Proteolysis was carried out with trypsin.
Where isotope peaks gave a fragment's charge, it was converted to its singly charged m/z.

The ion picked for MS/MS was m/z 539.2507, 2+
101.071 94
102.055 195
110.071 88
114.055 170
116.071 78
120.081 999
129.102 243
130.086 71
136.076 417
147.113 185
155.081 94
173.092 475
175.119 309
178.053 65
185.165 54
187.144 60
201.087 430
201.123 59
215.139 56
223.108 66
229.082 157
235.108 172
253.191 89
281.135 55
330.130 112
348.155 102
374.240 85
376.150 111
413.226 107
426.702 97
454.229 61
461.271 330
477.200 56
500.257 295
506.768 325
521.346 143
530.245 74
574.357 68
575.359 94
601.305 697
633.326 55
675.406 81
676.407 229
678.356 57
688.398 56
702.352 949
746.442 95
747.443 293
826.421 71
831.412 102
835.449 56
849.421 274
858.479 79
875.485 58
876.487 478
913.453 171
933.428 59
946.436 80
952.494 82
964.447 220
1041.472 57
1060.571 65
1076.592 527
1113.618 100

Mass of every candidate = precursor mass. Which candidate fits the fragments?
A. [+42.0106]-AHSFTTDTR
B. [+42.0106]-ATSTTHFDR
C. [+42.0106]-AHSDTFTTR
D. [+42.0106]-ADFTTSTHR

The peptide is [+42.0106]-ADFTTSTHR (D).

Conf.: 99%
Matched peaks:
110.07 → immonium H
114.06 → b1
120.08 → immonium F
175.12 → y1
201.09 → a2
229.08 → b2
348.16 → a3
376.15 → b3
413.23 → y3
477.20 → b4
500.26 → y4
530.25 → precursor-H2O++
601.31 → y5
702.35 → y6
831.41 → y7-H2O
849.42 → y7
946.44 → y8-H2O
964.45 → y8